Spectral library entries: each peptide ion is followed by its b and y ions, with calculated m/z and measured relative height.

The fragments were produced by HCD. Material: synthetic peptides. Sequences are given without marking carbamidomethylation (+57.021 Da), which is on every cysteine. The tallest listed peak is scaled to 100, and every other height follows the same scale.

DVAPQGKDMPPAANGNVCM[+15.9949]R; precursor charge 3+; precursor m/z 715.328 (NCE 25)
175.12/10 [y1]
215.10/92 [b2]
286.14/39 [b3]
383.19/7 [b4]
433.68/7 [y7++]
469.20/9 [y8++]
482.18/34 [y3]
511.25/14 [b5]
520.25/36 [b10++]
568.27/9 [b6]
568.77/14 [b11++]
581.25/11 [y4]
601.77/82 [y11++]
604.29/17 [b12++]
639.81/13 [b13++]
695.30/16 [y5]
725.34/9 [b15++]
752.32/47 [y6]
811.39/19 [b8]
817.37/11 [y15++]
831.90/11 [b17++]
866.36/46 [y7]
929.92/63 [y17++]
937.40/21 [y8]
942.43/100 [b9]
965.44/17 [y18++]
1105.49/33 [y10]

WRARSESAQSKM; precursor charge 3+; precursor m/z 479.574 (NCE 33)
150.06/26 [y1]
278.15/8 [y2]
285.67/1 [b4++]
326.16/2 [y6++]
329.18/1 [b5++]
343.19/2 [b2]
365.19/3 [y3]
393.70/7 [b6++]
437.22/6 [b7++]
472.74/27 [b8++]
493.24/1 [y4]
536.77/100 [b9++]
547.77/3 [y10++]
564.28/2 [y5]
580.28/87 [b10++]
644.33/67 [b11++]
651.31/1 [y6]
944.47/1 [b8]
1072.53/1 [b9]

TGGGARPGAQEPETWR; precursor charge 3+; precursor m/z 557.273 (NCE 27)
159.08/21 [b2]
175.12/2 [y1]
216.10/4 [b3]
250.63/1 [b6++]
273.12/1 [b4]
344.16/2 [b5]
344.67/27 [y5++]
361.20/2 [y2]
363.19/1 [b9++]
409.20/1 [y6++]
427.22/11 [b10++]
462.25/5 [y3]
473.22/1 [y7++]
491.74/12 [b11++]
500.26/5 [b6]
537.25/1 [y9++]
540.27/1 [b12++]
585.78/3 [y10++]
591.29/4 [y4]
604.79/1 [b13++]
654.33/1 [b8]
655.31/1 [b14++]
663.83/20 [y11++]
688.34/50 [y5]
699.35/7 [y12++]
725.37/7 [b9]
727.86/17 [y13++]
748.35/4 [b15++]
756.37/100 [y14++]
784.88/72 [y15++]
817.38/8 [y6]
853.43/7 [b10]
945.44/1 [y7]
982.47/10 [b11]
1016.48/1 [y8]
1073.50/1 [y9]
1170.55/1 [y10]

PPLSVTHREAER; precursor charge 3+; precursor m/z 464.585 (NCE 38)
175.12/41 [y1]
195.11/3 [b2]
304.16/1 [y2]
375.20/10 [y3]
399.20/5 [y6++]
449.73/5 [y7++]
499.26/9 [y8++]
504.24/8 [y4]
542.78/75 [y9++]
599.32/74 [y10++]
647.85/100 [y11++]
660.34/1 [y5]
898.45/1 [y7]

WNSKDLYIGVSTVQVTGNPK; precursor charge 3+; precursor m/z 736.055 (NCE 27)
147.11/10 [y1]
244.17/46 [y2]
301.13/7 [b2]
358.21/12 [y3]
372.21/6 [y7++]
415.23/26 [y4]
421.74/10 [y8++]
510.76/6 [b8++]
516.28/51 [y5]
539.27/26 [b9++]
588.81/27 [b10++]
615.35/51 [y6]
743.40/100 [y7]
842.47/45 [y8]
907.43/29 [b7]
943.52/30 [y9]
953.52/6 [y18++]
1020.51/19 [b8]
1030.55/64 [y10]
1077.54/36 [b9]
1176.60/16 [b10]
1186.64/17 [y12]